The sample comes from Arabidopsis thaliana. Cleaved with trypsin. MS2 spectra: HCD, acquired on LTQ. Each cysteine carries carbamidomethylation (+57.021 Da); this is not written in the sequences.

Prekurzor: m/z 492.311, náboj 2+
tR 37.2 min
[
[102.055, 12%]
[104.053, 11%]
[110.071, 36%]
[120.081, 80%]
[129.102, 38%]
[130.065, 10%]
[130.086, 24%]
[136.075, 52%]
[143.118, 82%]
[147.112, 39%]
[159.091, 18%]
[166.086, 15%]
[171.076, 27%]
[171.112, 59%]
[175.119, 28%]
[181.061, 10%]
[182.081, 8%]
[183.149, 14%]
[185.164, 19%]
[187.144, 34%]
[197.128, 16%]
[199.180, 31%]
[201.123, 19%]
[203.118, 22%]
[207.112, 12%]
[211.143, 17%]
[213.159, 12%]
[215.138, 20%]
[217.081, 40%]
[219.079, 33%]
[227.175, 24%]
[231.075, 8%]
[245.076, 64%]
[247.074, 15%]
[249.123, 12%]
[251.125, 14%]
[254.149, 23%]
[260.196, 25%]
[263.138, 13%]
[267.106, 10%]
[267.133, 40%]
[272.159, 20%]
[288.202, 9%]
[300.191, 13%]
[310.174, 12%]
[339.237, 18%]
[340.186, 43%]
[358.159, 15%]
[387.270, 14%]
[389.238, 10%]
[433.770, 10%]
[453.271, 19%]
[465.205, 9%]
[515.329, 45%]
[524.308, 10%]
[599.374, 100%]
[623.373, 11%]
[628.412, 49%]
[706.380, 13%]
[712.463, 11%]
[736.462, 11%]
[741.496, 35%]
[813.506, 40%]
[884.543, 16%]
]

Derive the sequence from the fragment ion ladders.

In neutral form, the 2+ precursor at m/z 492.311 has a mass of 982.607 Da.

y ladder, read from the C-terminal end, beginning with water plus a proton (19.018):
y1 147.112: +128.094 = K
y2 260.196: +113.084 = L/I
y3 389.238: +129.042 = E
y5 599.374: +210.136 = a gap that may be L/I + P (this step gives no order)
y6 712.463: +113.089 = L/I
y7 813.506: +101.043 = T
y8 884.543: +71.037 = A
What is left from the last y ion to MH+: 99.07 = V

b series (read from the N-terminus; start 1.007, a proton):
b2 171.112: +170.105 = a gap that may be A + V, or G + L/I (this step gives no order)
b3 272.159: +101.047 = T

The steps fix VATL<gap 210.136>ELK, where a mass stands for residues that they leave open. Mass does not tell L from I, so L stands for either.

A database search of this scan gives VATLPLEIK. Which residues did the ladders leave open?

PL accounts for the 210.136 gap (calc. 210.137).
Calculated mass 982.606 Da; observed 982.607 Da.

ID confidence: 0.99
Ions assigned: [(102.055, "immonium E"), (129.102, "y1-H2O"), (130.086, "y1-NH3"), (143.118, "a2"), (147.112, "y1"), (171.112, "b2"), (254.149, "b3-H2O"), (260.196, "y2"), (272.159, "b3"), (300.191, "y5^2"), (340.186, "int(PLE)"), (389.238, "y3"), (433.770, "y8-H2O^2"), (453.271, "int(LPLE)"), (599.374, "y5"), (712.463, "y6"), (813.506, "y7"), (884.543, "y8")]